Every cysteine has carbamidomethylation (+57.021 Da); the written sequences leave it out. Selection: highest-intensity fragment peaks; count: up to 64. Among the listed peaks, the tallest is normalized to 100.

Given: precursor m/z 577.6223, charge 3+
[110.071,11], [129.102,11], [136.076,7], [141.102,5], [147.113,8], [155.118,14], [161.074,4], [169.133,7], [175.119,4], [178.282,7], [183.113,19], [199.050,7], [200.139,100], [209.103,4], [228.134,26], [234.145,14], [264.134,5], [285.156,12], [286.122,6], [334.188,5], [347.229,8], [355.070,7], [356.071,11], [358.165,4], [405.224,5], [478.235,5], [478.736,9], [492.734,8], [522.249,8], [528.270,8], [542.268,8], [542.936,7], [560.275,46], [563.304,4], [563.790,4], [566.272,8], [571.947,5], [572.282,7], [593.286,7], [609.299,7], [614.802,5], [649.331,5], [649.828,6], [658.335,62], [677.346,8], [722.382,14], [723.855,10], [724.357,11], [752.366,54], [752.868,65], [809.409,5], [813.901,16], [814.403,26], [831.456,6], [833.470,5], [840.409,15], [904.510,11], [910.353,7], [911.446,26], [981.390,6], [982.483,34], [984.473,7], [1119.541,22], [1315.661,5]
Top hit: NLGMPVHAAYNSELSK (0.99)
Modifications: none | Calculated mass: 1729.8458 Da | Explained intensity: 68% | Bond coverage: 12 of 15 | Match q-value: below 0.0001 | Source protein: Protein dispatched homolog 1 (DISP1, Q96F81) | Protein positions: 1226-1241 | Organism: Homo sapiens
Peak annotations:
- y1, 147.113
- y2, 234.145
- y3, 347.229
- y5, 563.304
- y6, 677.346
- y7, 840.409
- y8, 911.446
- y9, 982.483
- y10, 1119.541
- y10^2+, 560.275
- y12, 1315.661
- y12^2+, 658.335
- y13^2+, 723.855
- y14^2+, 752.366
- b2, 228.134
- b3, 285.156
- y1-H2O, 129.102
- y12-H2O^2+, 649.331
- y12-NH3^2+, 649.828
- a2, 200.139
- parent-NH3^3+, 571.947
- internal HA, 209.103
- internal GMP, 286.122
- internal PVH, 334.188
- internal PVHA, 405.224
- imm(H), 110.071
- imm(Y), 136.076
- parent-NH3^3+ iso1, 572.282
- y13^2+ iso1, 724.357
- y14^2+ iso1, 752.868

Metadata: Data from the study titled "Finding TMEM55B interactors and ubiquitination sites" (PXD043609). Taxon: Homo sapiens. Digestion: trypsin. Note that the data were acquired on Orbitrap Fusion Lumos with HCD fragmentation.